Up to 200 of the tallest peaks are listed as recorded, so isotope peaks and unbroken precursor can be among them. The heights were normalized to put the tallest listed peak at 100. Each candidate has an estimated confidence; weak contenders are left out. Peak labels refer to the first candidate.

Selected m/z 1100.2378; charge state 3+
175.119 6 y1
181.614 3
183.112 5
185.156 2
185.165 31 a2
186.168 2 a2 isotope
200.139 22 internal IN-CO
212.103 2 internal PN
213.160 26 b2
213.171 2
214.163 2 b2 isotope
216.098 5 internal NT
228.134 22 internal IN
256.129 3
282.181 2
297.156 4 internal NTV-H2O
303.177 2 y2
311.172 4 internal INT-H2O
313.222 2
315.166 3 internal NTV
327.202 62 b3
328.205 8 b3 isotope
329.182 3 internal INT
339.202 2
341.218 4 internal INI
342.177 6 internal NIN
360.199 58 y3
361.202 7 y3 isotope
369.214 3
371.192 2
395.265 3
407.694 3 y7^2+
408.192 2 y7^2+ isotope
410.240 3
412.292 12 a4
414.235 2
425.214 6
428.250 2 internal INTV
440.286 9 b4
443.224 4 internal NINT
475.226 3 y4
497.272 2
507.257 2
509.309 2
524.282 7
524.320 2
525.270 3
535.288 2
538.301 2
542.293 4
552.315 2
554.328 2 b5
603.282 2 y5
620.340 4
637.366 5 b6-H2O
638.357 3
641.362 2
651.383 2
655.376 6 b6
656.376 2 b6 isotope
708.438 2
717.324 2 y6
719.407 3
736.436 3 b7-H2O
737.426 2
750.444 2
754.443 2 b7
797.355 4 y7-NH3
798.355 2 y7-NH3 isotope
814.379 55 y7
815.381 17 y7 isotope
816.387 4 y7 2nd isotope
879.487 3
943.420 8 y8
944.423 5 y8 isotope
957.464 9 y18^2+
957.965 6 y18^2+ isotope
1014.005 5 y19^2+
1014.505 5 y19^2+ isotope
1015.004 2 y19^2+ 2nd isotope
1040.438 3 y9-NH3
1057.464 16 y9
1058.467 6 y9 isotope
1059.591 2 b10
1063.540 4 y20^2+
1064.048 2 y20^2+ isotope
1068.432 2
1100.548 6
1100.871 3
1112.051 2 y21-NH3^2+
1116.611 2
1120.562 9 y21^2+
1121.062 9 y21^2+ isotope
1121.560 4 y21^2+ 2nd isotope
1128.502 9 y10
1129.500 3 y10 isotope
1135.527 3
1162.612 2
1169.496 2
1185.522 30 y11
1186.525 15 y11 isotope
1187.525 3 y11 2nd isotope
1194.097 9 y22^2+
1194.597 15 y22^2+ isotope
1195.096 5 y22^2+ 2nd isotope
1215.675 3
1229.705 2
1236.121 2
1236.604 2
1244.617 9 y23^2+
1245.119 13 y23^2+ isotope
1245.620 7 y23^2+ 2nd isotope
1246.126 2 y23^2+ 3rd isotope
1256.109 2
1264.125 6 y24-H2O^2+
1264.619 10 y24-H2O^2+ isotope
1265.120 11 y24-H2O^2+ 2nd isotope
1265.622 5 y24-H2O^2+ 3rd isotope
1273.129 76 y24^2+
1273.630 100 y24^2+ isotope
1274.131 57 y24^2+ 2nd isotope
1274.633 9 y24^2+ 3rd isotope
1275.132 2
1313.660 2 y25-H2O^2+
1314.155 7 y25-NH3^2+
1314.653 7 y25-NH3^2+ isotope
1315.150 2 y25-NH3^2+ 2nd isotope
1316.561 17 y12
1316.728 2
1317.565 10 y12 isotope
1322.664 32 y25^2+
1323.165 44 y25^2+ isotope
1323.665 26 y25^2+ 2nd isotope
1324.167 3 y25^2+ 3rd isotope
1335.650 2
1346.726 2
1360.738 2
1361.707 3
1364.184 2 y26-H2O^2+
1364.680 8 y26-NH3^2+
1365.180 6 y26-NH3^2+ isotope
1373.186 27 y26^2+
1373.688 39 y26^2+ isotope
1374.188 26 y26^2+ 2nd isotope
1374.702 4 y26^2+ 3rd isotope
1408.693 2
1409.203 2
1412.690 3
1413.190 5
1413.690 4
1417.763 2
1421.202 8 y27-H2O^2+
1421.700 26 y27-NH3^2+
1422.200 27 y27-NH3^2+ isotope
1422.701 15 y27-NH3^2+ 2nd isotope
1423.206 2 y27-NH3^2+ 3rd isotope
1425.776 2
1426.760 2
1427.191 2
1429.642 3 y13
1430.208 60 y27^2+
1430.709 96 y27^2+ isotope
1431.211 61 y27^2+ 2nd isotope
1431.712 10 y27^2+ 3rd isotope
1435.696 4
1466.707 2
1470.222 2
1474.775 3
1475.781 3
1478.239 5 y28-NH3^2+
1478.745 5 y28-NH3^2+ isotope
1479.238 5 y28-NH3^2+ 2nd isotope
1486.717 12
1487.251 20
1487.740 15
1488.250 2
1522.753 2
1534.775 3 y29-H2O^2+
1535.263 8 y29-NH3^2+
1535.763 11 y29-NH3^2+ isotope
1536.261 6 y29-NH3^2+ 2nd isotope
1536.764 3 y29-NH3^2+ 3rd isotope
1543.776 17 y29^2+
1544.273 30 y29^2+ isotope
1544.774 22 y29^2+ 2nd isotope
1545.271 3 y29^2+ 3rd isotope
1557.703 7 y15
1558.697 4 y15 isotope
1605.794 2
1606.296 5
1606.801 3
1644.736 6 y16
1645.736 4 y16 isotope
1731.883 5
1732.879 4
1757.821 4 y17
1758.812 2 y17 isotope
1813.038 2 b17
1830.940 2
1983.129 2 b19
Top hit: VININTVGTFNVIRLSAGLMGANEPNQDGQR, 99%
Mods: none | Calculated mass: 3297.6888 Da | Share of listed intensity explained: 87% | Cleavages seen: 29 of 30 | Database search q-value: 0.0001 | Taxon: Drosophila melanogaster | Residues the ladder does not order: V1-I2

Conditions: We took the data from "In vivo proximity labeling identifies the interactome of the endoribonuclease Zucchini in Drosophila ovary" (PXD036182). Sample origin: Drosophila melanogaster. Sample details: material: ovary; genotype: transgenic Zucchini-TurboID; treatment: bait: Zucchini-TurboID; extract: streptavidin-enriched biotinylated peptides. The proteins underwent trypsin digestion. MS instrument: Orbitrap Eclipse | fragmentation: HCD.